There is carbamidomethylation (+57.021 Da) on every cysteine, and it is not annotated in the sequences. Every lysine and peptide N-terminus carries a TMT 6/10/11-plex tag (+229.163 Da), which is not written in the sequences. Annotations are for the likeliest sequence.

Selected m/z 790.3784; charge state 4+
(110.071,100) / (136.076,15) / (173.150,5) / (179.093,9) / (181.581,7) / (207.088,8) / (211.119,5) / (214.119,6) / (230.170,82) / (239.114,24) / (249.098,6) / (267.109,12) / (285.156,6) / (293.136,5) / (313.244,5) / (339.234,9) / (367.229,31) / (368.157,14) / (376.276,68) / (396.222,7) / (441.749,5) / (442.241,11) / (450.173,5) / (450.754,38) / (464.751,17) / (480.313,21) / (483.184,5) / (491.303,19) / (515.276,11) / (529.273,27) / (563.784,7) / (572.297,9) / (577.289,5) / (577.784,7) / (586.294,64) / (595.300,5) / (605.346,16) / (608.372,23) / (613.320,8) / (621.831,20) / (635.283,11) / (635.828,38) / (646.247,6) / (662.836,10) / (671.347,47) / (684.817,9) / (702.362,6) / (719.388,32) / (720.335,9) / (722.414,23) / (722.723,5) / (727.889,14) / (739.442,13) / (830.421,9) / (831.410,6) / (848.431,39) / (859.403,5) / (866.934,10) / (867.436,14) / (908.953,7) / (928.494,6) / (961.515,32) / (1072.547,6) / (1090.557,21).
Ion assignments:
376.276: y1
491.303: y2
605.346: y3
719.388: y4
848.431: y5
961.515: y6
1090.557: y7
367.229: b1
480.313: b2
608.372: b3
722.414: b4
635.283: b8²⁺
684.817: b9²⁺
720.335: b10²⁺
702.362: y4-NH3
830.421: y5-H2O
831.410: y5-NH3
1072.547: y7-H2O
396.222: b5-H3PO4²⁺
928.494: b6-H3PO4
464.751: b6-H3PO4²⁺
529.273: b7-H3PO4²⁺
586.294: b8-H3PO4²⁺
635.828: b9-H3PO4²⁺
671.347: b10-H3PO4²⁺
727.889: b11-H3PO4²⁺
866.934: b13-H3PO4²⁺
339.234: a1
211.119: int. TH-CO
214.119: int. NV
239.114: int. TH
249.098: int. HE-H2O
267.109: int. HE
285.156: int. NVA
368.157: int. THE
483.184: int. DTHE
110.071: immonium H
136.076: immonium Y
230.170: whole tag
867.436: b13-H3PO4²⁺ M+1
Top candidate: HLQNS(ph)HENVAIYDTHEIENNDK
Reliability: 99%
Lower-ranked matches: none
Formula: C126[13C]8H207N36[15N]2O48P; Theoretical neutral mass: 3157.4872 Da; Share of listed intensity explained: 81%; Protein match: Putative autophagy-related protein 11 (ATG11, Q8I659); Taxon: Plasmodium falciparum; Neutral mass: 3157.484 Da; Residues the ladder does not order: S5-N8, I11-H15

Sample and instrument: The sample comes from Plasmodium falciparum 3D7. Recorded for this sample: strain: 3D7 DiCre PP7-HA:loxP; material: schizonts (saponin-lysed parasite pellet); medium: RPMI 1640 with Albumax II in human erythrocytes; extract: SMOAC phosphopeptide enrichment, basic reversed-phase fractionation; tmt channels: vehicle (DMSO) vs rapamycin-induced PP7 disruption, 5 each; fraction: fraction 4. The protein sample was treated with trypsin for digestion. Measured on Orbitrap Eclipse (HCD).